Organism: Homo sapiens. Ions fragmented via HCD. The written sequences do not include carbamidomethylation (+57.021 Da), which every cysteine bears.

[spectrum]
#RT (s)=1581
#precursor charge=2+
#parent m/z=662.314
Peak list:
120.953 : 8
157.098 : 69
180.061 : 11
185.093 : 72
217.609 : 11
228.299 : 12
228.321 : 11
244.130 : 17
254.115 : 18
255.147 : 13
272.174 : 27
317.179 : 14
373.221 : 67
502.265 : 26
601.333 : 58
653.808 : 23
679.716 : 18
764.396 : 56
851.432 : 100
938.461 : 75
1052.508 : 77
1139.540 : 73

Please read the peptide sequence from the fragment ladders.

Precursor (2+) at m/z 662.314: neutral mass 1322.613 Da.

y series, read from the C-terminus, starting from water plus a proton (19.018):
y2 272.174: +253.156 = maybe P + R; order not shown
y3 373.221: +101.047 = T
y4 502.265: +129.044 = E
y5 601.333: +99.068 = V
y6 764.396: +163.063 = Y
y7 851.432: +87.036 = S
y8 938.461: +87.029 = S
y9 1052.508: +114.047 = N
y10 1139.540: +87.032 = S
The whole peptide (MH+) lies 184.08 above the last y ion, matching maybe P + S; order not shown

Result: {184.08}SNSSYVET{253.156}, incomplete where a mass is shown.

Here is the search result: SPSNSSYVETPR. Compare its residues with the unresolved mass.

The gap of 184.08 is SP, calculated 184.085.
The gap of 253.156 is PR, calculated 253.154.
Total: 1322.610 Da calculated, 1322.613 Da from the precursor.

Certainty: 99%
Peak labels:
| m/z | ion |
|---|---|
| 851.432 | y7 |
| 1052.508 | y9 |
| 938.461 | y8 |
| 1139.540 | y10 |
| 185.093 | b2 |
| 157.098 | a2 |
| 373.221 | y3 |
| 601.333 | y5 |
| 764.396 | y6 |
| 272.174 | y2 |
| 502.265 | y4 |
| 653.808 | parent-17^2+ |
| 254.115 | b3-18 |
| 244.130 | a3 |
| 255.147 | y2-17 |